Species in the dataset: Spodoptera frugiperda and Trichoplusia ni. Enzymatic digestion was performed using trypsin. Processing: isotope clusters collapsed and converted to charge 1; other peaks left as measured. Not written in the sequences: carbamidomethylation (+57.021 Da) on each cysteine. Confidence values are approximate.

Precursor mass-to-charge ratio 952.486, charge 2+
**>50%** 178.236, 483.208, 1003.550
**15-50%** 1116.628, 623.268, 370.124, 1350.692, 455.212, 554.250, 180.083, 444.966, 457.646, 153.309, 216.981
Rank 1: [-17.0265]-QEELASFISTAEQLQVK (0.90)
Modified residues: cyclisation to pyroglutamate on the N-terminus
Calculated mass: 1902.9575 Da
Share of listed intensity explained: 59%
Bonds covered: 5 of 16
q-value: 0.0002
Measured neutral mass: 1902.957 Da
Residues whose order the peaks leave open: Q1-E3, S6-F7, S9-K17
Fragment ions: 1003.550 y9, 1116.628 y10, 370.124 b3, 483.208 b4, 554.250 b5, 623.268 b6-H2O, 455.212 a4